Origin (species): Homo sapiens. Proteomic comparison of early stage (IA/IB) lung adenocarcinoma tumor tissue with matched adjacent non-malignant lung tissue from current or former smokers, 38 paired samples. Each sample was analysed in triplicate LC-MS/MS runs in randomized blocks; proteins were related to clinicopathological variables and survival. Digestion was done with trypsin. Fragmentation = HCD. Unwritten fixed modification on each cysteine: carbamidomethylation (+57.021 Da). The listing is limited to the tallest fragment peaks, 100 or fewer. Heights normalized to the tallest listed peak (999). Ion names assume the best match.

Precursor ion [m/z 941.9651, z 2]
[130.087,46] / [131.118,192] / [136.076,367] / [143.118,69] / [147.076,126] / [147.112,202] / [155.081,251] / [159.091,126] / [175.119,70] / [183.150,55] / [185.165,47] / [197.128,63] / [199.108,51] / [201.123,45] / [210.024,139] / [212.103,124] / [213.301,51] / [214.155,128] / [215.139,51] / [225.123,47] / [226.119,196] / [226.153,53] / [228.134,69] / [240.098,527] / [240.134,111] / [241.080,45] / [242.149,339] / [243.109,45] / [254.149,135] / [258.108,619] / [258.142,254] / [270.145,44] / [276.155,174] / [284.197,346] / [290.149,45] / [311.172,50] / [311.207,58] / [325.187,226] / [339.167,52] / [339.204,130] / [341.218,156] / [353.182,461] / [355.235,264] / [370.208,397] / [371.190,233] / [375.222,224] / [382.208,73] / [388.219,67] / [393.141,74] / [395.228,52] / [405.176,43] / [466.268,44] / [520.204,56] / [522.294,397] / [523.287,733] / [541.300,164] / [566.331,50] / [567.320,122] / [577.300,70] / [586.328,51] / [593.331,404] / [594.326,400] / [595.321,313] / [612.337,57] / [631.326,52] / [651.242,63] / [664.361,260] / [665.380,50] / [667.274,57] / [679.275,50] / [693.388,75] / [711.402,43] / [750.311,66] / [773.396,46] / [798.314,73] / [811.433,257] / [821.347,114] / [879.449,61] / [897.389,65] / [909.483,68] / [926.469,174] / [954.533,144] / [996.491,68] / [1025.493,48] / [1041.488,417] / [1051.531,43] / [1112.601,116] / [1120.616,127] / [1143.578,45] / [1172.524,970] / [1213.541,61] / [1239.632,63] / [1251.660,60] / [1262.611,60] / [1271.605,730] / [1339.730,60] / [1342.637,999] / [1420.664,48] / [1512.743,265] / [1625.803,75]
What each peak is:
| m/z | ion |
|---|---|
| 147.112 | y1 |
| 276.155 | y2 |
| 375.222 | y3 |
| 522.294 | y4 |
| 593.331 | y5 |
| 664.361 | y6 |
| 811.433 | y7 |
| 926.469 | y8 |
| 1041.488 | y9 |
| 1172.524 | y10 |
| 1271.605 | y11 |
| 1342.637 | y12 |
| 1512.743 | y13 |
| 1625.803 | y14 |
| 258.108 | b2 |
| 371.190 | b3 |
| 541.300 | b4 |
| 612.337 | b5 |
| 711.402 | b6 |
| 130.087 | y1-NH3 |
| 258.142 | y2-H2O |
| 240.098 | b2-H2O |
| 241.080 | b2-NH3 |
| 353.182 | b3-H2O |
| 523.287 | b4-H2O |
| 594.326 | b5-H2O |
| 693.388 | b6-H2O |
| 214.155 | internal QL-CO |
| 242.149 | internal QL |
| 284.197 | internal LK[Acetyl] |
| 290.149 | internal FAA |
| 341.218 | internal K[Acetyl]AV |
| 355.235 | internal LK[Acetyl]A |
| 405.176 | internal DFAA |
| 143.118 | imm K(ac) |
Sequence: EQLK[Acetyl]AVMDDFAAFVEK, confident, 99%
Modifications: acetylation on K4
Elemental formula: C85H131N19O27S
Matched intensity: 64%
Taxon: Homo sapiens
Measured neutral mass: 1881.916 Da
Stretches of unproven order: E1-Q2